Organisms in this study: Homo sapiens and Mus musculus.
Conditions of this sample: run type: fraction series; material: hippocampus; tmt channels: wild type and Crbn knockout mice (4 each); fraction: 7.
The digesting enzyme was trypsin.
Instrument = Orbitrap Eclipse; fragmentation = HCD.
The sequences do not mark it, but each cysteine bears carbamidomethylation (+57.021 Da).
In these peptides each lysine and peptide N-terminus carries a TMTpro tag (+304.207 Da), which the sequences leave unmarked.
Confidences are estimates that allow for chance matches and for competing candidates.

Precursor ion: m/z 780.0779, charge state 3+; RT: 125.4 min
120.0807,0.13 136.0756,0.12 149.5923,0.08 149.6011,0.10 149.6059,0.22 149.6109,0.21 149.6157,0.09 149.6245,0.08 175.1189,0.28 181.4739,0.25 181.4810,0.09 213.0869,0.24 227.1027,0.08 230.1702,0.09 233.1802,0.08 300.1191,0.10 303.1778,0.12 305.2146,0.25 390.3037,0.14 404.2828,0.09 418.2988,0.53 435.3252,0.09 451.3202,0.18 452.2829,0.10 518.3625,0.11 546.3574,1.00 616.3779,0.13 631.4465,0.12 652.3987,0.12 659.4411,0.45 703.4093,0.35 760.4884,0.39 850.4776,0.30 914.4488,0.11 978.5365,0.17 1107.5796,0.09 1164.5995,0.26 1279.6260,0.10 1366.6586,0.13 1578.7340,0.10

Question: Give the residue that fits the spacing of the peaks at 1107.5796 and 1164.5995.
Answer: The interval measures 57.0199 and matches glycine (G), residue mass 57.0215.

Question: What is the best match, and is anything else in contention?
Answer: LQITPDSN[Deamidated]GEQFSSLIQR (0.99)

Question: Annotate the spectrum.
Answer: 175.12 -> y1 | 303.18 -> y2 | 616.38 -> y5 | 703.41 -> y6 | 850.48 -> y7 | 978.54 -> y8 | 1107.58 -> y9 | 1164.60 -> y10 | 1279.63 -> y11 | 1366.66 -> y12 | 1578.73 -> y14 | 418.30 -> b1 | 546.36 -> b2 | 659.44 -> b3 | 760.49 -> b4 | 390.30 -> a1 | 518.36 -> a2 | 631.45 -> a3 | 213.09 -> int. PD | 300.12 -> int. PDS | 120.08 -> immonium F | 305.21 -> intact tag

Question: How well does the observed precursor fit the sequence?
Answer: The error is -0.8 ppm relative to the theoretical m/z of 780.0785.

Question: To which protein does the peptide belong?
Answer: E3 ubiquitin-protein ligase NEDD4-like (NEDD4L, Q96PU5, Homo sapiens), residues 315 to 332 (not unique: other genes encoding it, 1).

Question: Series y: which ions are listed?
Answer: y1, y2, y5, y6, y7, y8, y9, y10, y11, y12 and y14.